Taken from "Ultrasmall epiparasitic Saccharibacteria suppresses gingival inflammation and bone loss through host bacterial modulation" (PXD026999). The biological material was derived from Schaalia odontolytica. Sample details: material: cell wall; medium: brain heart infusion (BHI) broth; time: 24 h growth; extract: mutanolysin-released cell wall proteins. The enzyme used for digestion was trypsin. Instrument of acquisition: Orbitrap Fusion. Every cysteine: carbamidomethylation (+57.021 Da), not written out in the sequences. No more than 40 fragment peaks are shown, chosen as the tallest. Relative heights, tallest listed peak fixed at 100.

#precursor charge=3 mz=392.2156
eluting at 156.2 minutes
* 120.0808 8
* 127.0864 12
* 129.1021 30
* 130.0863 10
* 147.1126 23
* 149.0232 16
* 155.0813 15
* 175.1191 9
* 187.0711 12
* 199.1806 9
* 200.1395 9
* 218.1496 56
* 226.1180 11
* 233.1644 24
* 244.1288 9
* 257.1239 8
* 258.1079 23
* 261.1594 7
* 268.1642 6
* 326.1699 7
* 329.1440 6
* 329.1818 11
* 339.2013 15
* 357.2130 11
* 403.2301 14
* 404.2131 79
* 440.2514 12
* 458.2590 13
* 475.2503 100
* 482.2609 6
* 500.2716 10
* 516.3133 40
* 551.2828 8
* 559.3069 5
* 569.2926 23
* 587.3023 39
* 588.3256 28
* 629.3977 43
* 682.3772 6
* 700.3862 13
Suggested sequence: DKLTELAGEAK
Confidence: 0.99
Theoretical neutral mass: 1173.6241 Da; Share of listed intensity explained: 66%; From protein: Late embryogenesis abundant protein (APY09_02980, A0A0V8RZ52); Location: 30-40
Fragment ions: 147.1126 is y1+, 218.1496 is y2+, 404.2131 is y4+, 475.2503 is y5+, 244.1288 is b2+, 357.2130 is b3+, 458.2590 is b4+, 587.3023 is b5+, 700.3862 is b6+, 129.1021 is y1-H2O+, 130.0863 is y1-NH3+, 200.1395 is y2-H2O+, 329.1818 is y3-H2O+, 226.1180 is b2-H2O+, 339.2013 is b3-H2O+, 440.2514 is b4-H2O+, 569.2926 is b5-H2O+, 682.3772 is b6-H2O+, 559.3069 is a5+, 187.0711 is internal-GE, 258.1079 is internal-AGE, 329.1440 is internal-AGEA